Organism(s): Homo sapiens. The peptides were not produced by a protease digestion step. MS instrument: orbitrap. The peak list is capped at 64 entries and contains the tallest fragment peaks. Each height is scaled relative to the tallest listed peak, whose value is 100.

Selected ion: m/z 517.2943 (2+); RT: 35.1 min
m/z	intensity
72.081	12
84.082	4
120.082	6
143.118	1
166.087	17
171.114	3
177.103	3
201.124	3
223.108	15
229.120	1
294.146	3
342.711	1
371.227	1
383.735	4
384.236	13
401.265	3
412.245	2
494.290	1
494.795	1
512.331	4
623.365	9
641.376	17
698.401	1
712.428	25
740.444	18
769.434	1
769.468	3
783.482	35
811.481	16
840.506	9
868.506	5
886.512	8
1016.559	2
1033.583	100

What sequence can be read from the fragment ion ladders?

The uncharged mass of the precursor at m/z 517.2943 (2+) is 1032.574 Da.

Start at 19.018 (water plus a proton) and follow the y series from the C-terminus:
y1 166.087: +147.069 = F
y2 223.108: +57.021 = G
y3 294.146: +71.038 = A
From the last y ion to the whole peptide (MH+): 739.44 = a gap that this step does not resolve

b ladder, read from the N-terminal end, beginning with a proton (1.007):
b? 384.236: +383.229 = a gap that this step does not resolve
b? 512.331: +128.095 = K
b? 641.376: +129.045 = E
b? 740.444: +99.068 = V
b? 811.481: +71.037 = A
b? 868.506: +57.025 = G
The gap from the last b ion to the whole peptide (MH+, less water) is 147.06, which corresponds to F

The steps fix (383.229 Da)KEVAGF, where a mass stands for residues that they leave open.

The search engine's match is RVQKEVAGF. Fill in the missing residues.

The gap of 383.229 is RVQ, calculated 383.228.
Total: 1032.572 Da calculated, 1032.574 Da from the precursor.

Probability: 0.99
Marked peaks: 166.087 = y1; 223.108 = y2; 294.146 = y3; 384.236 = b3; 512.331 = b4; 641.376 = b5; 740.444 = b6; 811.481 = b7; 868.506 = b8; 623.365 = b5-H2O; 783.482 = a7; 840.506 = a8; 1033.583 = precursor; 72.081 = immonium V; 84.082 = immonium K-NH3; 120.082 = immonium F